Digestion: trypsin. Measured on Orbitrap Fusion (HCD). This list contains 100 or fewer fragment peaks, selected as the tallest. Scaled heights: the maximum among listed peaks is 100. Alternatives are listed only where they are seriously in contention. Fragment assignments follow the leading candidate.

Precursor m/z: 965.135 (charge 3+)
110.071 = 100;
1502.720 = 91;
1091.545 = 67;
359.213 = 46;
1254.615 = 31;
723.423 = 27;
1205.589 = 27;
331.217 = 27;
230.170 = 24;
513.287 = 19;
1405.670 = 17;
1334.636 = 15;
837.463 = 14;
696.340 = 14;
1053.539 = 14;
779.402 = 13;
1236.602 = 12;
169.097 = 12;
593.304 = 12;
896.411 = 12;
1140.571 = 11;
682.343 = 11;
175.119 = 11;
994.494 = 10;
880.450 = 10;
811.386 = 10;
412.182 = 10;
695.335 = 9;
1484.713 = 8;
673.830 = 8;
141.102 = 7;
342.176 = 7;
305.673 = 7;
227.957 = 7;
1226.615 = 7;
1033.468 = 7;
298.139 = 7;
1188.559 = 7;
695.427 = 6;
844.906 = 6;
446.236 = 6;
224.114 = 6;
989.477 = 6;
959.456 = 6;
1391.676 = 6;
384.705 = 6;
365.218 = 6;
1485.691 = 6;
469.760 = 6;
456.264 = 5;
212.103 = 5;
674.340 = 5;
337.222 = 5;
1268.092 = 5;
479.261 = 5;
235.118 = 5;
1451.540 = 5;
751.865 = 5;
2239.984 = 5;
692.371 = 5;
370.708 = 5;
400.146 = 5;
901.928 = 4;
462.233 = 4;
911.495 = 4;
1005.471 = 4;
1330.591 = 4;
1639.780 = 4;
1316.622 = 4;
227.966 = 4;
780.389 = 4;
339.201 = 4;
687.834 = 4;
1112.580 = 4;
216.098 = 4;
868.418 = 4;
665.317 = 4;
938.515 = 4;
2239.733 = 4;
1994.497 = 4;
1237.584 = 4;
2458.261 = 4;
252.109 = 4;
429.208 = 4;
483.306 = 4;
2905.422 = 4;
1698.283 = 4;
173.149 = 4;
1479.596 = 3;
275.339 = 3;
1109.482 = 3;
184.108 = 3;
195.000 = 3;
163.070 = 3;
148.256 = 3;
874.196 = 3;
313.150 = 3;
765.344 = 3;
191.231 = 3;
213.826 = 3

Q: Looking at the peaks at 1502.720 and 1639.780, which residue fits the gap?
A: The separation is 137.060, consistent with histidine (H) at residue mass 137.059.

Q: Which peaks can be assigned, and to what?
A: y1 175.119, y4 446.236, y5 593.304, y6 692.371, y7 779.402, y8 880.450, y9 994.494, y10 1091.545, y11 1205.589, y12 1334.636, y13 1405.670, y14 1502.720, y14++ 751.865, y15 1639.780, b1 359.213, b2 456.264, b3 513.287, b5 723.423, b6 837.463, b7 938.515, b8 1053.539, b9 1140.571, b10 1254.615, b11 1391.676, b11++ 696.340, b13++ 780.389, b14++ 844.906, b15++ 901.928, b22++ 1268.092, b23++ 1316.622, y3-NH3 342.176, y4-NH3 429.208, y11-NH3 1188.559, y14-H2O 1484.713, y14-NH3 1485.691, y15-H2O++ 811.386, y16-H2O++ 868.418, b10-H2O 1236.602, b10-NH3 1237.584, b11-NH3++ 687.834, a1 331.217, a5 695.427, a9 1112.580, a10 1226.615, parent-NH3+++ 959.456, internal PA-CO 141.102, internal PA 169.097, internal NP-CO 184.108, internal NP 212.103, internal NT 216.098, internal NH-CO 224.114, internal HP 235.118, internal NH 252.109, internal PAE 298.139, internal PNT 313.150, internal PGPI 365.218, internal PAEN 412.182, internal PGPIN 479.261, imm H 110.071, tag ion 230.170

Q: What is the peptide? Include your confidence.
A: (tmt)-EPGPINTDSNHPAENPNTSVFSPSR
Certainty: very strong

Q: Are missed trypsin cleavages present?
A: No.

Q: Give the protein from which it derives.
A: FI20725p1 (CG15293-RA, I7CDY4), residues 211 to 235 (other genes whose proteins hold it: 2).